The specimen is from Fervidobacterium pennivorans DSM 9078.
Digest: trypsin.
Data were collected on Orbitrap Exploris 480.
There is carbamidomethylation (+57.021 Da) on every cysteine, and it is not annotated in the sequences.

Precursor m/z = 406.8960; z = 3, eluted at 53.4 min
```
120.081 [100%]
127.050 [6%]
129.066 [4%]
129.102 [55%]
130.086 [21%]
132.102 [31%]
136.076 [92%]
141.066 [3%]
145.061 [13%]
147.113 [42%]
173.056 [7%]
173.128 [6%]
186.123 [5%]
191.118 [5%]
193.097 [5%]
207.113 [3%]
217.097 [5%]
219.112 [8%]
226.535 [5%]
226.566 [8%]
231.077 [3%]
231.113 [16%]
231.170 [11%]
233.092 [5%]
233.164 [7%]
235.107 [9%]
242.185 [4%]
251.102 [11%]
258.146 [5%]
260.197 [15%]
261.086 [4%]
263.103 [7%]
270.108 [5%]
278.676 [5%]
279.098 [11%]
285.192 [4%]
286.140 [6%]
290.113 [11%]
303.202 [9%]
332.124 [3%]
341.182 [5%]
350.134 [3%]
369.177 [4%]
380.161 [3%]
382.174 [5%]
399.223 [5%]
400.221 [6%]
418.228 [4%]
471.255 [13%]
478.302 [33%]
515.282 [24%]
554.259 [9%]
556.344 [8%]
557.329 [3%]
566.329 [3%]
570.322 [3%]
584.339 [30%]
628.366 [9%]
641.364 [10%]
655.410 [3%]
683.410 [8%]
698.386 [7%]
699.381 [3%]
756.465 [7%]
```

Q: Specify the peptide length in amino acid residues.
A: Length: 11 residues.

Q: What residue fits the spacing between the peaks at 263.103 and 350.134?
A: gap=87.031; residue=serine (S); residue mass=87.032

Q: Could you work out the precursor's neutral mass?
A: The calculation (m/z − 1.00728) × 3 returns 1217.666 Da.

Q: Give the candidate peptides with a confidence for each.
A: FDSLKIPDGVK [0.99]

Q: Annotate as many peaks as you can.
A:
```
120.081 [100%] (imm. F)
127.050 [6%] (?)
129.066 [4%] (?)
129.102 [55%] (y1-H2O)
130.086 [21%] (y1-NH3)
132.102 [31%] (?)
136.076 [92%] (?)
141.066 [3%] (?)
145.061 [13%] (?)
147.113 [42%] (y1)
173.056 [7%] (?)
173.128 [6%] (?)
186.123 [5%] (?)
191.118 [5%] (?)
193.097 [5%] (?)
207.113 [3%] (?)
217.097 [5%] (?)
219.112 [8%] (?)
226.535 [5%] (?)
226.566 [8%] (?)
231.077 [3%] (?)
231.113 [16%] (?)
231.170 [11%] (?)
233.092 [5%] (?)
233.164 [7%] (?)
235.107 [9%] (a2)
242.185 [4%] (?)
251.102 [11%] (?)
258.146 [5%] (y5 2+)
260.197 [15%] (?)
261.086 [4%] (?)
263.103 [7%] (b2)
270.108 [5%] (internal-PDG)
278.676 [5%] (?)
279.098 [11%] (?)
285.192 [4%] (y3-H2O)
286.140 [6%] (?)
290.113 [11%] (?)
303.202 [9%] (y3)
332.124 [3%] (b3-H2O)
341.182 [5%] (?)
350.134 [3%] (b3)
369.177 [4%] (internal-PDGV)
380.161 [3%] (?)
382.174 [5%] (?)
399.223 [5%] (?)
400.221 [6%] (y4-H2O)
418.228 [4%] (y4)
471.255 [13%] (?)
478.302 [33%] (?)
515.282 [24%] (y5)
554.259 [9%] (?)
556.344 [8%] (?)
557.329 [3%] (?)
566.329 [3%] (?)
570.322 [3%] (?)
584.339 [30%] (?)
628.366 [9%] (y6)
641.364 [10%] (?)
655.410 [3%] (?)
683.410 [8%] (?)
698.386 [7%] (?)
699.381 [3%] (?)
756.465 [7%] (y7)
```

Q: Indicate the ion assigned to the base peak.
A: That peak, m/z 120.081, is imm. F: the immonium ion of phenylalanine.

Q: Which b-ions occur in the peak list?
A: b2 and b3.

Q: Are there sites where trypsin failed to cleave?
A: 1 (after K5).